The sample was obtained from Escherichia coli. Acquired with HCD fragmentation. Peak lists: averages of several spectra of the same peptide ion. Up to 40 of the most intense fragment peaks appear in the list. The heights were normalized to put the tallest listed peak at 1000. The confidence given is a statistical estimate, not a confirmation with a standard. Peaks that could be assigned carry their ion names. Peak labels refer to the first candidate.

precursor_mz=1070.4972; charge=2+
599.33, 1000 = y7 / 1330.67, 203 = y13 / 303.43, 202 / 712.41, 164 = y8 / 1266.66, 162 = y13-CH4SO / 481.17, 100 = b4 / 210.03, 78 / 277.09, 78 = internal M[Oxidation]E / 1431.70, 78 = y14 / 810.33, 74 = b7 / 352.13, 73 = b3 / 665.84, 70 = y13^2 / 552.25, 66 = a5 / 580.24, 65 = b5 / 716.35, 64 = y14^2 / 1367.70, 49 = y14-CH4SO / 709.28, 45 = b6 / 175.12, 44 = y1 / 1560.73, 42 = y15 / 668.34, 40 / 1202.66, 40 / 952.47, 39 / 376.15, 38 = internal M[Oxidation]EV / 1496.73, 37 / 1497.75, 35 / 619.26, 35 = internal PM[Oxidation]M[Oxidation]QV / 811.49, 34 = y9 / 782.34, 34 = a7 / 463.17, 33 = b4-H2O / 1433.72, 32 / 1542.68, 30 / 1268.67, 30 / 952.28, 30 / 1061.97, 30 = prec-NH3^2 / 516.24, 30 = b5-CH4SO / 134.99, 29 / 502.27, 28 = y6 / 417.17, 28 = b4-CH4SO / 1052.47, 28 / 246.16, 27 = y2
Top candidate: GFM[Oxidation]EVETPM[Oxidation]M[Oxidation]QVIPGGAAAR
Assignment confidence: confident, 99%
Chemical formula: C90H146N24O30S3 | Theoretical neutral mass: 2138.9799 Da | Matched intensity: 81% | Backbone bonds with an ion: 11 of 19 | From protein: Lysine--tRNA ligase (lysS, P0A8N3) | Taxon: Escherichia coli | Residues the ladder does not order: G1-M3, P8-Q11, G15-A18